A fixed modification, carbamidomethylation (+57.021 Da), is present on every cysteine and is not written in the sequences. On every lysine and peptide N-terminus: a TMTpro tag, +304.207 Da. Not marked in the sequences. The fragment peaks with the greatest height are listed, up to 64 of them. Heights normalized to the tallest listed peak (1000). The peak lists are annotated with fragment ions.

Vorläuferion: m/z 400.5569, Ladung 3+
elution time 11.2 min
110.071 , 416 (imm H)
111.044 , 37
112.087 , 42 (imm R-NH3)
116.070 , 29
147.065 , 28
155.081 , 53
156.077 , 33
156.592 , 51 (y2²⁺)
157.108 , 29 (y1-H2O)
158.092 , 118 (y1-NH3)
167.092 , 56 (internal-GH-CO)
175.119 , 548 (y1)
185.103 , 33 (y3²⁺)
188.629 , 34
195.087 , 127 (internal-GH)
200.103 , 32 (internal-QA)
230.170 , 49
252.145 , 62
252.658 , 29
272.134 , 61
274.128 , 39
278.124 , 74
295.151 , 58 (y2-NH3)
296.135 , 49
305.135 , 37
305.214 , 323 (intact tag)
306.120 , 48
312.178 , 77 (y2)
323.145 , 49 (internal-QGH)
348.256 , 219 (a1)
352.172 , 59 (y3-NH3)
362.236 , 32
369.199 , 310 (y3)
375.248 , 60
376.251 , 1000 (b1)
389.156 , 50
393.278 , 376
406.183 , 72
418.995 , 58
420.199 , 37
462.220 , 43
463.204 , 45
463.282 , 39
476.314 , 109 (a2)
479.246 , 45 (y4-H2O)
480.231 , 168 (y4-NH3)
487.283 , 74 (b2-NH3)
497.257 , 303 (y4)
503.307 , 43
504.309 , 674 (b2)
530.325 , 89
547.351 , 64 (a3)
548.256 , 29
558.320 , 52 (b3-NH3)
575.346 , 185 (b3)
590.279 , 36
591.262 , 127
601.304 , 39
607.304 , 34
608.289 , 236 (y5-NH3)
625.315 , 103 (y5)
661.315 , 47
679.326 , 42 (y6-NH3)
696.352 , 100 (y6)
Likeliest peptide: AQAQQGHR
Estimated confidence: 0.99
Elemental formula: C43[13C]7H83N17[15N]2O15
Calculated monoisotopic mass: 1198.6492 Da
Share of listed intensity explained: 75%
Cleavages seen: 7 of 7
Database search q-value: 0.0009
From protein: Ribosomal RNA processing protein 36 homolog (Rrp36, Q3UFY0)
Position in protein: 186-193

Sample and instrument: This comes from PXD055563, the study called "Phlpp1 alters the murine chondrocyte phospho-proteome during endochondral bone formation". The sample derives from Mus musculus. Sample conditions: material: chondrocytes; extract: total protein (unenriched); fraction: 05. The digest was prepared with trypsin. The spectra were recorded on Orbitrap Fusion Lumos.